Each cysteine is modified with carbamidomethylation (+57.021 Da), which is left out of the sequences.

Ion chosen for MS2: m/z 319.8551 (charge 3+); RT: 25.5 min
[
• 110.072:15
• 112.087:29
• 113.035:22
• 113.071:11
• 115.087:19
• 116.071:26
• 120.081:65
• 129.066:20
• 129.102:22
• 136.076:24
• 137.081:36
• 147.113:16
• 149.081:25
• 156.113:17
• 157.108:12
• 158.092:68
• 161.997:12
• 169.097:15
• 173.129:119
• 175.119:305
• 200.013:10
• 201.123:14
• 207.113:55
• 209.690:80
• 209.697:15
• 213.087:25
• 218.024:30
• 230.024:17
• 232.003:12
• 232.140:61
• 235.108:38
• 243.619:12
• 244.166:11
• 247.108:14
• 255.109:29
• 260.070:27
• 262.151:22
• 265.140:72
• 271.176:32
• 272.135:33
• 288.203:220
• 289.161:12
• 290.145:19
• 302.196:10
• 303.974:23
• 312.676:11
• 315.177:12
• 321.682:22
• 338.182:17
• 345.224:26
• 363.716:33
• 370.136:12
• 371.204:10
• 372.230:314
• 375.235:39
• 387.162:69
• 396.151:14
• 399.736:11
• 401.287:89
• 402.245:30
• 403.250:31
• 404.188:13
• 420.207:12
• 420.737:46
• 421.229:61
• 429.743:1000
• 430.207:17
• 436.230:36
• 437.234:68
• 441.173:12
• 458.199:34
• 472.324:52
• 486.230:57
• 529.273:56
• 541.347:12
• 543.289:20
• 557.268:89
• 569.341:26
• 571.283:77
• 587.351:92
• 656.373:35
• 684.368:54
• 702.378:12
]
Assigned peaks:
| m/z | ion |
|---|---|
| 175.119 | y1 |
| 288.203 | y2 |
| 401.287 | y3 |
| 472.324 | y4 |
| 486.230 | b4 |
| 243.619 | b4++ |
| 557.268 | b5 |
| 157.108 | y1-H2O |
| 158.092 | y1-NH3 |
| 271.176 | y2-NH3 |
| 569.341 | y5-NH3 |
| 235.108 | b4-NH3++ |
| 529.273 | a5 |
| 112.087 | immonium R-NH3 |
ID: KENNALLR (0.65); alternatively AEREALLR (0.20); alternatively ERAEALIR (0.05)

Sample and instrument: Derived from Mus musculus. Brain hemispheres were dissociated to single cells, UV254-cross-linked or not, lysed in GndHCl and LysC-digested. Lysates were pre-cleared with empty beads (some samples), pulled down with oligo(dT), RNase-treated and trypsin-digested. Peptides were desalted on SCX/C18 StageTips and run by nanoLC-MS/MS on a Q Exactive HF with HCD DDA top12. Sample conditions: material: brain hemisphere dissociated cells; genotype: wild type (R6/2 littermate); treatment: not cross-linked; extract: oligo(dT) pull-down of RNA-bound peptides; method: Q Exactive HF, C18 nanoLC, DDA. The peptides come from proteins digested with trypsin. Fragmentation was carried out by HCD.